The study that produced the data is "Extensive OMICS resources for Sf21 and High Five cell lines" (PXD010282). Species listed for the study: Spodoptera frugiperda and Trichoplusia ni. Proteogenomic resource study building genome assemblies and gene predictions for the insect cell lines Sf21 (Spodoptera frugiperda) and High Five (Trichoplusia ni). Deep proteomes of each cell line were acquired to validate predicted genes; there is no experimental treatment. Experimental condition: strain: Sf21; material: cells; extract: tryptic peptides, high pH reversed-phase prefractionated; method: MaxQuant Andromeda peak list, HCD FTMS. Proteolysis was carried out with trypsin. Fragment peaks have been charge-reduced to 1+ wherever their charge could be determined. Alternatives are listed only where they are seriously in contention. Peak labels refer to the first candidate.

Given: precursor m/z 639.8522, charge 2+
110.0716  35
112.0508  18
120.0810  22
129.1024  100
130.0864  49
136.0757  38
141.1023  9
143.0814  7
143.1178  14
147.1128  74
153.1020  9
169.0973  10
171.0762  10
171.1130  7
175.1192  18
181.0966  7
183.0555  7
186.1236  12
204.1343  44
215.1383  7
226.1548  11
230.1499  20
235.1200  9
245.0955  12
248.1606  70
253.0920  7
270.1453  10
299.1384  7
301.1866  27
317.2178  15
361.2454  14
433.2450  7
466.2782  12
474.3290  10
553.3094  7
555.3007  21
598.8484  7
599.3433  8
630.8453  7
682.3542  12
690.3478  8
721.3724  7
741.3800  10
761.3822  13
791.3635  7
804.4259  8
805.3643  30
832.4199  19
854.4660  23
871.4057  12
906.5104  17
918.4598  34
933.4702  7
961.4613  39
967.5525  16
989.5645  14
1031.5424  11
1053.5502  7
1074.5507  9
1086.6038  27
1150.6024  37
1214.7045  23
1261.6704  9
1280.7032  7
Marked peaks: 129.1024 [y1-H2O]; 147.1128 [y1]; 248.1606 [y2]; 130.0864 [y1-NH3]; 1150.6024 [y10]; 918.4598 [b8]; 1086.6038 [y10-CH4SO]; 854.4660 [b8-CH4SO]; 230.1499 [y2-H2O]; 906.5104 [y8]; 967.5525 [b9-CH4SO]; 361.2454 [y3]; 226.1548 [b2]; 1031.5424 [b9]; 474.3290 [y4]; 741.3800 [b7-CH4SO]; 1053.5502 [y9]; 630.8453 [p-H2O++]
ID: KPM(ox)TTTELLTK
Probability correct: 99%
Mods: oxidation on M3 | Formula: C55H99N13O19S | Monoisotopic mass: 1277.6901 Da | Intensity explained: 45% | Cleavages seen: 7 of 10 | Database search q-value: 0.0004 | Order not shown by the fragments: T4-E7